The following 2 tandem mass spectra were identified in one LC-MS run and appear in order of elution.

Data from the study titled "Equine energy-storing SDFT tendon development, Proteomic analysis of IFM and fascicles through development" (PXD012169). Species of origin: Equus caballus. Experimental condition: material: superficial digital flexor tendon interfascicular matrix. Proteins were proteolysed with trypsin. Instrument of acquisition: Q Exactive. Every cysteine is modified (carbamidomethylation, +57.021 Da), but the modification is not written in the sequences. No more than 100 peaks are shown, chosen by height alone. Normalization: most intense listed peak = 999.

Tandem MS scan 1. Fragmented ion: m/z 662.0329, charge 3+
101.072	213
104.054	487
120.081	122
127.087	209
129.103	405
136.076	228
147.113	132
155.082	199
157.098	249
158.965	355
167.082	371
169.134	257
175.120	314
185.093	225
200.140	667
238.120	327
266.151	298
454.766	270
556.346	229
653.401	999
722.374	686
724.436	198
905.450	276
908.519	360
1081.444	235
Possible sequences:
  KTYITDPVSAPSAPPLQAK (confidence 0.90)
Modified residues: none; Monoisotopic mass: 1983.0677 Da; Observed mass: 1983.077 Da; Residues the ladder does not order: K1-D6, P7-A10, P11-S12, P15-A18
Explained peaks: 101.072 Q immonium; 129.103 y(1)-H2O; 136.076 Y immonium; 147.113 y(1); 200.140 y(2)-H2O; 266.151 int(APP); 454.766 y(9)++; 556.346 y(5); 653.401 y(6); 722.374 b(6); 724.436 y(7); 908.519 y(9)

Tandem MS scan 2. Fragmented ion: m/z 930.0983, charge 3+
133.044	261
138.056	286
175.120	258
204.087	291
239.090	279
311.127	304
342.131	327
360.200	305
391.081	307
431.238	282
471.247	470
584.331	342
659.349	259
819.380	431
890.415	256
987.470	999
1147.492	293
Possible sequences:
  ILDELLQTCVDPEDCPACEVAGQR (confidence 0.90)
Modified residues: only the fixed ones; Monoisotopic mass: 2787.2514 Da; Observed mass: 2787.273 Da; Residues the ladder does not order: I1-E4, L6-D14, E19-V20, G22-Q23
Explained peaks: 133.044 C(cam) immonium; 175.120 y(1); 342.131 int(DPE); 360.200 y(3); 431.238 y(4); 471.247 b(4); 584.331 b(5); 659.349 y(6); 819.380 y(7); 890.415 y(8); 987.470 y(9); 1147.492 y(10)